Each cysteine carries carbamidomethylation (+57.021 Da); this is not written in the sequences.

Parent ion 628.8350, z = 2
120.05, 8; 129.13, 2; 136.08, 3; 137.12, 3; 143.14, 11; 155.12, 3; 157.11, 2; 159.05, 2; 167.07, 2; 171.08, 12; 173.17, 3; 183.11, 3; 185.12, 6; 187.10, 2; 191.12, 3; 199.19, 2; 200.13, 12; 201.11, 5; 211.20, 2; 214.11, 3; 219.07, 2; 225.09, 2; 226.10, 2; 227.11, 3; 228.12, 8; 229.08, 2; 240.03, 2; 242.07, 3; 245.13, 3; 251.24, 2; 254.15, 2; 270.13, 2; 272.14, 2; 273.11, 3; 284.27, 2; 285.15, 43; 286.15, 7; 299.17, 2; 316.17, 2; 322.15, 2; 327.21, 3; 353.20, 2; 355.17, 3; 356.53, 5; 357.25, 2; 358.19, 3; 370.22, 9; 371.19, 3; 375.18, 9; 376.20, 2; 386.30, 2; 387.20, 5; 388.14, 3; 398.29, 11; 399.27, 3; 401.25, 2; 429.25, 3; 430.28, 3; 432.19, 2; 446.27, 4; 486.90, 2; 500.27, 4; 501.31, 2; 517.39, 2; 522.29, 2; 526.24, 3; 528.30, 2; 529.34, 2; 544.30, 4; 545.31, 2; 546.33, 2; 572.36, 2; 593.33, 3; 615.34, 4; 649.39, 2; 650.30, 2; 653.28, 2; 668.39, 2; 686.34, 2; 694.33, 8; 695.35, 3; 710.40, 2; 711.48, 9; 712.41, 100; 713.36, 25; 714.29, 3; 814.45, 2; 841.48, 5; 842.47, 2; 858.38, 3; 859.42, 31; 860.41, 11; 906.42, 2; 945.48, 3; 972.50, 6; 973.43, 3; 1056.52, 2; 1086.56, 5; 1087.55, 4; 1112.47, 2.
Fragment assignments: y1 +R[Label:13C(6)15N(4)] 185.12 | y2 +S 272.14 | y5 +GTN 544.30 | y6 +A 615.34 | y7 +P 712.41 | y8 +F 859.42 | y9 +L 972.50 | y10 +N 1086.56 | y11^2 +V 593.33 | b2 +AV 171.08 | b3 +N 285.15 | b4 +L 398.29 | b5 +F 545.31 | y5-18 526.24 | y7-18 694.33 | y8-18 841.48 | a2 143.14 | a4 370.22 | F immonium 120.05 | b4 isotope 399.27 | y8 isotope 860.41 | y9 isotope 973.43 | y10 isotope 1087.55
Peptide: AVNLFPAGTNSR[Label:13C(6)15N(4)]
Est. probability: 99%
PTMs: a heavy SILAC label on R12
Chemical formula: C48[13C]6H87N13[15N]4O17
Precursor error: +0.5 ppm
Source protein: DnaJ homolog subfamily C member 2 (DNAJC2, Q99543)
Residues: 465-476
Stretches of unproven order: G8-N10

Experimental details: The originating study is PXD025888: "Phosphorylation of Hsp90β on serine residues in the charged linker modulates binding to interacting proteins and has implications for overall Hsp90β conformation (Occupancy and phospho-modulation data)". Material from Homo sapiens was analysed. Instrument for these spectra: Orbitrap Fusion. MS2 resolution: low (0.5 m/z tolerance).